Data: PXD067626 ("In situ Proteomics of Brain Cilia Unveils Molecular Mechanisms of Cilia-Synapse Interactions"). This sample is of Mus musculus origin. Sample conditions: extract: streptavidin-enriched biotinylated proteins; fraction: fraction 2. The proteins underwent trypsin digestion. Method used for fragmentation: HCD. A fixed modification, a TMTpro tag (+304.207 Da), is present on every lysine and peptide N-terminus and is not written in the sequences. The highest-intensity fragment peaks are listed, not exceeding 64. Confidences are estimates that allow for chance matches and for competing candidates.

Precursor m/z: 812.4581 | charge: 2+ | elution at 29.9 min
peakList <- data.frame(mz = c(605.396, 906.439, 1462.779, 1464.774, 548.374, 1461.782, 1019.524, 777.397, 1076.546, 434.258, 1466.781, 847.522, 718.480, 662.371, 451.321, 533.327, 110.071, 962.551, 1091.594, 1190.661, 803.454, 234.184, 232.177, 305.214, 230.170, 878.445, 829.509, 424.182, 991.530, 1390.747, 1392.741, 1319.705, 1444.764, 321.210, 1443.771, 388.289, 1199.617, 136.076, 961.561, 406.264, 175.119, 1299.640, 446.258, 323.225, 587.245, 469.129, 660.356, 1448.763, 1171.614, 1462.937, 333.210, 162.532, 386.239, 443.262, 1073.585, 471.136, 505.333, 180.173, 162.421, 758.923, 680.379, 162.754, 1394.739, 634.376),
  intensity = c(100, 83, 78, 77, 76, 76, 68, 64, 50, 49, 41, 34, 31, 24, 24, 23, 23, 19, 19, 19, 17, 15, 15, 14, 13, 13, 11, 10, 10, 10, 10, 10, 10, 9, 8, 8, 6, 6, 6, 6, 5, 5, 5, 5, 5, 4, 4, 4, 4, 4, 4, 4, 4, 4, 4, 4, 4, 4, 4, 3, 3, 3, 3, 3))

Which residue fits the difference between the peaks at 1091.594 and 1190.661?
A residue mass of 99.068, that of valine (V), matches the observed gap of 99.067.

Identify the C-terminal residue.
K = lysine.

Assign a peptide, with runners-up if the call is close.
1. EVEDELGPK: 0.99

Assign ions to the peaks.
605.396 -> y3; 906.439 -> b5; 548.374 -> y2; 1019.524 -> b6; 777.397 -> b4; 1076.546 -> b7; 434.258 -> b1; 847.522 -> y5; 718.480 -> y4; 662.371 -> b3; 451.321 -> y1; 533.327 -> b2; 962.551 -> y6; 1091.594 -> y7; 1190.661 -> y8; 803.454 -> precursor-H2O^2; 305.214 -> cleaved tag; 878.445 -> a5; 829.509 -> y5-H2O; 991.530 -> a6; 406.264 -> a1; 1073.585 -> y7-H2O; 505.333 -> a2; 634.376 -> a3

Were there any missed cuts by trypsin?
None.

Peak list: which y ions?
y1, y2, y3, y4, y5, y6, y7 and y8.